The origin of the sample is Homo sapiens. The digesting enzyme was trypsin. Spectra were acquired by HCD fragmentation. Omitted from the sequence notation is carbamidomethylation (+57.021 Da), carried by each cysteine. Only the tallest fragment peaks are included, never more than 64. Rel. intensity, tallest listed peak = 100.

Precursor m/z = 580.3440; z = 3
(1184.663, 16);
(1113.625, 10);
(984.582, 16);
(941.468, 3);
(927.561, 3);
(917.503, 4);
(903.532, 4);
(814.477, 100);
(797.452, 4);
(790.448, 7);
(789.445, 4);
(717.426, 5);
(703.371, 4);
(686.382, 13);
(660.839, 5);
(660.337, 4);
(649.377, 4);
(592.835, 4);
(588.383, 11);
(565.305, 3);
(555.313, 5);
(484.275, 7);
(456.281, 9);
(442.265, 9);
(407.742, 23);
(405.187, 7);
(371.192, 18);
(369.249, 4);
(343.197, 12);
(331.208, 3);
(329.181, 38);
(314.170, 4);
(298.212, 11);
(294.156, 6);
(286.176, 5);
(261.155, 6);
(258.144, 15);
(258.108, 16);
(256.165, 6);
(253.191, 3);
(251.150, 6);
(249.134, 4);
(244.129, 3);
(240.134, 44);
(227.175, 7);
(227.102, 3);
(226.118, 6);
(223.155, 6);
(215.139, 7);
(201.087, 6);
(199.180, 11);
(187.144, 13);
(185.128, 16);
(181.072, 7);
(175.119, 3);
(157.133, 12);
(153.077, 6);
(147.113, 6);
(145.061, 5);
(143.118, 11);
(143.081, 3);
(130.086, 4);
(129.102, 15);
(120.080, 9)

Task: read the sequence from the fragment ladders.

The uncharged mass of the precursor at m/z 580.3440 (3+) is 1738.010 Da.

y ladder, starting at 19.018 for water plus a proton, read from the C-terminus:
y1 147.113: +128.095 = K
y(n) 588.383: +441.270 = a gap of unknown composition
y(n) 717.426: +129.043 = E
y(n) 814.477: +97.051 = P
y(n) 927.561: +113.084 = L/I
y(n) 984.582: +57.021 = G
y(n) 1113.625: +129.043 = E
y(n) 1184.663: +71.038 = A
From the end of the y ladder to the whole peptide (MH+): 554.35 = a gap of unknown composition

b series, read from the N-terminus, beginning at a proton (1.007):
b(n) 145.061: +144.054 = maybe G + S; order not shown
b(n) 258.144: +113.083 = L/I
b(n) 329.181: +71.037 = A
b(n) 442.265: +113.084 = L/I

The complement of y 1184.663 lies 113.10 from b 442.265: L/I

These steps get as far as (144.054 Da)LALLAEGLPE(441.270 Da)K, leaving the gaps open. Any L could be I.

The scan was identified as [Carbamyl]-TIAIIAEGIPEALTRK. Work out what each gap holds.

Gap 144.054 -> [Carbamyl]-T (144.053)
Gap 441.270 -> ALTR (441.270)
The whole peptide comes to 1737.999 Da, against 1738.010 measured.

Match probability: 0.99
Marked peaks: 129.10 (y1-H2O); 130.09 (y1-NH3); 145.06 (b1); 147.11 (y1); 157.13 (int(IA-CO)); 185.13 (int(IA)); 187.14 (int(LT-CO)); 199.18 (int(II-CO)); 201.09 (int(AE)); 215.14 (int(LT)); 227.10 (int(PE)); 227.18 (int(II)); 240.13 (b2-H2O); 258.11 (int(AEG)); 258.14 (b2); 286.18 (int(ALT)); 298.21 (int(IAI)); 314.17 (int(IAE)); 329.18 (b3); 369.25 (int(AIIA)); 371.19 (int(IAEG)); 407.74 (y7++); 442.27 (b4); 588.38 (y5); 592.84 (y11++); 649.38 (y12++); 717.43 (y6); 797.45 (y7-NH3); 814.48 (y7); 927.56 (y8); 984.58 (y9); 1113.63 (y10); 1184.66 (y11)